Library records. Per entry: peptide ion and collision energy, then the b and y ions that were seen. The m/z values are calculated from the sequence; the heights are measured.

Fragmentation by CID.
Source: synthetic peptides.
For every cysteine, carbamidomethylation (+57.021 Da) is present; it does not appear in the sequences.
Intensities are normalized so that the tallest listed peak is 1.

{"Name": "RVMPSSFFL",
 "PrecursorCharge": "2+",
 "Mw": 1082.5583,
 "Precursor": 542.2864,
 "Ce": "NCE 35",
 "mz_array": [256.177,279.170,286.155,329.671,387.217,403.205,426.239,476.739,484.270,513.271,571.302,600.303,658.334,697.356,805.403,828.396,952.471],
 "intensity_array": [0.006,0.202,0.001,0.001,0.223,0.077,0.032,1.000,0.007,0.009,0.017,0.006,0.057,0.170,0.517,0.012,0.178],
 "ion": ["b2","y2","b5 2+","b6 2+","b3","b7 2+","y3","b8 2+","b4","y4","b5","y5","b6","y6","b7","y7","b8"]}

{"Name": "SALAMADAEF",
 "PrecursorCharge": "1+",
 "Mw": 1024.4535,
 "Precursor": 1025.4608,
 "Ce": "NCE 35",
 "mz_array": [343.198,366.166,474.238,481.193,545.275,552.230,660.302,683.271,731.339,860.382,867.392,938.429],
 "intensity_array": [0.002,0.003,0.050,0.044,0.060,0.011,0.119,0.010,0.248,1.000,0.002,0.002],
 "ion": ["b4","y3","b5","y4","b6","y5","b7","y6","b8","b9","y8","y9"]}

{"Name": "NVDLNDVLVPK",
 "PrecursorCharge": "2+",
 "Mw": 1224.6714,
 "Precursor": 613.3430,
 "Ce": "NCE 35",
 "mz_array": [214.119,244.166,278.197,329.146,343.234,442.230,449.274,456.318,506.787,555.386,556.273,556.322,670.413,671.299,770.368,784.456,883.452,897.540,982.520,1012.567,1079.573,1111.636],
 "intensity_array": [0.156,0.562,0.001,0.083,0.230,0.071,0.002,0.067,0.019,0.046,0.083,0.083,0.067,0.042,0.052,0.218,0.220,0.121,0.938,1.000,0.017,0.001],
 "ion": ["b2","y2","y5 2+","b3","y3","b4","y8 2+","y4","y9 2+","y5","b5","y10 2+","y6","b6","b7","y7","b8","y8","b9","y9","b10","y10"]}

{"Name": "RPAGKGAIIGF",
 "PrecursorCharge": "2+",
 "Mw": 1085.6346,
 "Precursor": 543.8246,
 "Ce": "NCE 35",
 "mz_array": [166.086,223.108,254.161,284.172,319.690,325.198,336.192,376.232,382.220,432.774,449.276,461.285,465.774,510.315,567.336,577.334,638.373,705.429,751.457,762.451,833.488,864.541,921.563,930.541],
 "intensity_array": [0.073,0.095,0.056,0.008,0.030,0.047,0.139,0.422,0.082,1.000,0.029,0.258,0.063,0.213,0.076,0.006,0.157,0.010,0.670,0.016,0.014,0.109,0.026,0.105],
 "ion": ["y1","y2","b2","b6 2+","b7 2+","b3","y3","b8 2+","b4","b9 2+","y4","b10 2+","y10 2+","b5","b6","y6","b7","y7","b8","y8","y9","b9","b10","y10"]}

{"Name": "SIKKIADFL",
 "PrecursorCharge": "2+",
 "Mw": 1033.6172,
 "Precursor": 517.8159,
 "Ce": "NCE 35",
 "mz_array": [201.123,229.160,279.170,321.221,329.218,378.734,394.197,417.758,452.269,457.313,465.234,474.300,570.397,578.318,641.434,706.413,756.461,834.508,903.530,947.592],
 "intensity_array": [0.241,0.016,0.529,0.022,0.043,0.131,0.051,0.779,0.610,0.084,0.062,0.150,0.233,0.062,0.319,0.472,0.587,1.000,0.166,0.002],
 "ion": ["b2","b4 2+","y2","b6 2+","b3","b7 2+","y3","y7 2+","b8 2+","b4","y4","y8 2+","b5","y5","b6","y6","b7","y7","b8","y8"]}

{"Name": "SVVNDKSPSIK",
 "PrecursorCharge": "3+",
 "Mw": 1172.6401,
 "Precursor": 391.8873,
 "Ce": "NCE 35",
 "mz_array": [147.113,174.118,187.108,222.644,260.197,266.160,286.176,322.174,330.208,347.229,365.690,400.219,414.217,444.282,444.743,457.733,494.277,514.275,515.246,531.314,543.811,643.341,659.409,730.373,774.436,827.426,888.479,914.458],
 "intensity_array": [0.001,0.001,0.077,0.003,0.001,0.003,0.003,0.001,0.004,0.002,0.009,0.001,0.001,0.025,0.025,0.004,1.000,0.001,0.001,0.008,0.021,0.001,0.001,0.001,0.002,0.001,0.001,0.001],
 "ion": ["y1","y3 2+","b2","y4 2+","y2","y5 2+","b3","b6 2+","y6 2+","y3","b7 2+","b4","b8 2+","y4","y8 2+","b9 2+","y9 2+","b10 2+","b5","y5","y10 2+","b6","y6","b7","y7","b8","y8","b9"]}

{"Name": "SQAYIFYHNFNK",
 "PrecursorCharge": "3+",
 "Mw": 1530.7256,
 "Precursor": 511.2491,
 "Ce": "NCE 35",
 "mz_array": [147.113,216.098,261.156,261.637,287.135,330.167,408.224,411.698,450.198,485.233,505.740,522.267,541.775,562.762,563.282,623.306,636.296,658.825,659.326,710.351,722.854,822.389,873.414,969.458,1082.542],
 "intensity_array": [0.001,0.078,0.001,0.001,0.021,0.007,0.002,0.005,0.005,0.024,0.030,0.005,0.048,0.001,0.003,0.173,0.001,1.000,1.000,0.002,0.005,0.006,0.001,0.007,0.001],
 "ion": ["y1","b2","y2","y4 2+","b3","y5 2+","y3","y6 2+","b4","y7 2+","b8 2+","y4","y8 2+","b9 2+","b5","y9 2+","b10 2+","y10 2+","y5","b6","y11 2+","y6","b7","y7","y8"]}

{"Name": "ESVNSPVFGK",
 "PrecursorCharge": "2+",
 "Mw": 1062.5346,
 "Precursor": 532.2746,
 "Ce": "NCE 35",
 "mz_array": [204.134,217.082,316.150,317.682,351.203,374.703,424.237,430.193,450.271,467.753,517.225,547.324,614.278,634.356,713.346,748.399,847.467,860.415,917.436,934.499],
 "intensity_array": [0.324,0.030,0.025,0.004,0.642,0.026,0.125,0.036,0.032,0.014,0.031,1.000,0.002,0.597,0.036,0.481,0.129,0.053,0.008,0.009],
 "ion": ["y2","b2","b3","y6 2+","y3","y7 2+","y8 2+","b4","y4","y9 2+","b5","y5","b6","y6","b7","y7","y8","b8","b9","y9"]}